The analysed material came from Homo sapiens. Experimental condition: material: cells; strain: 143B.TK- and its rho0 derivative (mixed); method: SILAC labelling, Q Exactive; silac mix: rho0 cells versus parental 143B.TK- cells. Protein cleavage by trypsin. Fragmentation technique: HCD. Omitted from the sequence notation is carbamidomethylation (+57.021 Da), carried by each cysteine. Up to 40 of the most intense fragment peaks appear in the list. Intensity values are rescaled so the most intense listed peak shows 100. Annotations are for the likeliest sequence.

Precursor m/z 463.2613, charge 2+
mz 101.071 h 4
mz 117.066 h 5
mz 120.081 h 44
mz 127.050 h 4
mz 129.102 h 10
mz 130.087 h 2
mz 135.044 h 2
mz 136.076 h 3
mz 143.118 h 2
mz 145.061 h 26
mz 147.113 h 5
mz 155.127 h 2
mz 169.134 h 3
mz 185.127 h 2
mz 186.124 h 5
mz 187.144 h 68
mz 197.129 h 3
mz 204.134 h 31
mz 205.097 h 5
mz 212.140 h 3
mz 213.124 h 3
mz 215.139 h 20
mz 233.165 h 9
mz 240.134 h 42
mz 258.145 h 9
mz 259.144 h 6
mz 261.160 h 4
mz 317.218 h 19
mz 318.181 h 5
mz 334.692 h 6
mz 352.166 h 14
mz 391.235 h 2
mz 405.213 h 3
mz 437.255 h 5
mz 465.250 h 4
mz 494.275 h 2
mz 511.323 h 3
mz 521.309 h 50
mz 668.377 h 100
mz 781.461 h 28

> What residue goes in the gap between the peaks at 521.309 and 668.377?
Gap: 147.068 | Match: phenylalanine (F) | Residue mass: 147.068

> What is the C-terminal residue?
That is lysine (K).

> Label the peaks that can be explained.
147.113 = y1, 204.134 = y2, 317.218 = y3, 521.309 = y5, 261.160 = y5(2+), 668.377 = y6, 334.692 = y6(2+), 781.461 = y7, 391.235 = y7(2+), 145.061 = b1, 258.145 = b2, 405.213 = b3, 129.102 = y1-H2O, 130.087 = y1-NH3, 186.124 = y2-H2O, 240.134 = b2-H2O, 117.066 = a1, 205.097 = int. FG, 318.181 = int. LFG, 352.166 = int. FGF, 465.250 = int. LFGF, 120.081 = imm(F)

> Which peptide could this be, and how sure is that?
(+43.01)-TLFGFLGK (near certain, 99%)

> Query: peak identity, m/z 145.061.
m/z 145.061 represents b1, namely the first residue (T), charge 1+.